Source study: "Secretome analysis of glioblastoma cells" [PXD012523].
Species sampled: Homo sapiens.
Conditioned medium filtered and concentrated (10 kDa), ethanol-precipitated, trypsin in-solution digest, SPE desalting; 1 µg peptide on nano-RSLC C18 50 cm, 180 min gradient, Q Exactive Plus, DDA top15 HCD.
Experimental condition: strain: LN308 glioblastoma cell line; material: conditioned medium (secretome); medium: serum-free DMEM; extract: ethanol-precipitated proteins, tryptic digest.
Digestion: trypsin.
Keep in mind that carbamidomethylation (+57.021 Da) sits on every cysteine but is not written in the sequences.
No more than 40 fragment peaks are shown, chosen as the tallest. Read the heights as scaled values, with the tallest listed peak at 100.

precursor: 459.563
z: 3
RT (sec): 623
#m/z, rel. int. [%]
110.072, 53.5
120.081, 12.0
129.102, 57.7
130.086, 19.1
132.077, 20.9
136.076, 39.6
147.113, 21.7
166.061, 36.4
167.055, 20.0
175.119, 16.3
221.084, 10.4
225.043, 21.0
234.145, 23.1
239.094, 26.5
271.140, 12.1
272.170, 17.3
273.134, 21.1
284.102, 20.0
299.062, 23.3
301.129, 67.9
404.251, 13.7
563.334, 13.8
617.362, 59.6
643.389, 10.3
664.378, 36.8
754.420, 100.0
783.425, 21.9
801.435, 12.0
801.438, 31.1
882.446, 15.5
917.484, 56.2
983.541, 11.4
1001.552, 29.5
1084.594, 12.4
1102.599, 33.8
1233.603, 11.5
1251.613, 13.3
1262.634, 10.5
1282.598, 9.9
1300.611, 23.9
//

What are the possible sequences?
NCTSLHTYKPR - 0.99

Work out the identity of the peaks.
175.119 = y1, 272.170 = y2, 563.334 = y4, 664.378 = y5, 801.435 = y6, 1001.552 = y8, 1102.599 = y9, 1262.634 = y10, 783.425 = y6-H2O, 983.541 = y8-H2O, 1084.594 = y9-H2O, 110.072 = H immonium, 136.076 = Y immonium

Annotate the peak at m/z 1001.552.
The peak at m/z 1001.552 is assigned to y8, which represents the last 8 residues (SLHTYKPR), charge 1+.

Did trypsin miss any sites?
It has none.

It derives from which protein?
CCN family member 3 (CCN3, P48745), residues 280 to 290.

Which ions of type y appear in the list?
y1, y2, y4, y5, y6, y8, y9 and y10.